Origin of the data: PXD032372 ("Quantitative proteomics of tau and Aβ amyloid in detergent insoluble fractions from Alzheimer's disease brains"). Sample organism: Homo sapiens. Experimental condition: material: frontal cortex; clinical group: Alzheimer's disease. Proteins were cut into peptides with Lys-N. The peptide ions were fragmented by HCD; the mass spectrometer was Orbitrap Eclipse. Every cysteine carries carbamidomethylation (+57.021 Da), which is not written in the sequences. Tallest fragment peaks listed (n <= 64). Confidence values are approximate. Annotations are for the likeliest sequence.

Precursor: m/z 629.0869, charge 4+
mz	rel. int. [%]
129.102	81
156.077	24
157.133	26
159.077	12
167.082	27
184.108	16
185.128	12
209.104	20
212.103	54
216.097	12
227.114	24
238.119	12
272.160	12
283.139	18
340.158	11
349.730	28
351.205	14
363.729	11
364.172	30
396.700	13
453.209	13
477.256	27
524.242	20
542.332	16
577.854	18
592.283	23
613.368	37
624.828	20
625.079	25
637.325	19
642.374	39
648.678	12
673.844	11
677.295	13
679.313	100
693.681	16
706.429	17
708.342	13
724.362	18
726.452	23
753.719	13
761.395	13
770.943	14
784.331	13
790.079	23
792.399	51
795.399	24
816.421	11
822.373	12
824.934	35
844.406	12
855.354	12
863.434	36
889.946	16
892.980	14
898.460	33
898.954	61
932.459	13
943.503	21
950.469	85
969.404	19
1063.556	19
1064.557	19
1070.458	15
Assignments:
mz,ion
577.854,y10++
624.828,p-NH3++++
625.079,p-NH3++++ isotope
642.374,y11++
706.429,y12++
770.943,y13++
844.406,b7
892.980,y15++
943.503,y16++
1064.557,y18++
Likeliest peptide: KQEELTDEEKEIINRVIARAE
Match confidence: 90%
Modified residues: none; Chemical formula: C106H181N31O39; Theoretical neutral mass: 2512.3133 Da; Mass error: +2.1 ppm; Matched intensity: 13%; Bond coverage: 8 of 20; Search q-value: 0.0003; Taxon: Homo sapiens; Measured neutral mass: 2512.318 Da
Probable co-eluting peptide: KKVADALTNAVAHVDDM[Oxidation]PNALSALSDLHAH [z=5] - y1 156.077, y2 227.114, y3 364.172, y4 477.256, b5 542.332, y5 592.283, b6 613.368, y6 679.313, b7 726.452, y7 792.399, y8 863.434, y9 950.469, y10 1063.556